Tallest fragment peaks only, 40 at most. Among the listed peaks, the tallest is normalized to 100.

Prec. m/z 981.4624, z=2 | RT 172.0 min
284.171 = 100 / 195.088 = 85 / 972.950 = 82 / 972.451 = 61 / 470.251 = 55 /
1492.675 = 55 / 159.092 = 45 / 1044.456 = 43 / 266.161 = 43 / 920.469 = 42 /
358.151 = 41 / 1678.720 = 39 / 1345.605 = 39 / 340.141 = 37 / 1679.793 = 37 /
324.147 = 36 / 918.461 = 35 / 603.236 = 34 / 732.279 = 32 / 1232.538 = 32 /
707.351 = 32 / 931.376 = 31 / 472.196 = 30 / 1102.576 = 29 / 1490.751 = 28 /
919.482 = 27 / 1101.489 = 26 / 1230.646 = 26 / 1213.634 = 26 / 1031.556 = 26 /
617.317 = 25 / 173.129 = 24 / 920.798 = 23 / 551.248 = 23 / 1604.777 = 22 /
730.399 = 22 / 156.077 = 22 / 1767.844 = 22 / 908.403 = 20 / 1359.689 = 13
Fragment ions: 284.171 = y2, 195.088 = b2, 972.950 = precursor-NH3^2+, 972.451 = precursor-H2O^2+, 470.251 = y3, 1492.675 = b13, 159.092 = immonium W, 1044.456 = b9, 266.161 = y2-H2O, 358.151 = b3, 1678.720 = b14, 1345.605 = b12, 340.141 = b3-H2O, 324.147 = int. WH, 918.461 = y7, 603.236 = b5, 732.279 = b6, 1232.538 = b11, 931.376 = b8, 472.196 = b4, 1102.576 = y9, 1490.751 = y12, 1101.489 = b10, 1230.646 = y10, 1213.634 = y10-NH3, 1031.556 = y8, 617.317 = y4, 551.248 = b10^2+, 1604.777 = y13, 730.399 = y5, 1767.844 = y14, 908.403 = b15^2+, 1359.689 = y11
Potential peptides:
1. HGYNMEQALGMLFWHK | 99%
Elemental formula: C90H128N24O22S2; Calculated monoisotopic mass: 1960.9076 Da; Precursor mass error: +1.3 ppm; Matched intensity: 86%; Bonds covered: 14 of 15; Source protein: REST corepressor 1 (RCOR1, Q9UKL0)

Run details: The material is from Homo sapiens. enzyme=trypsin. Dissociation method: HCD.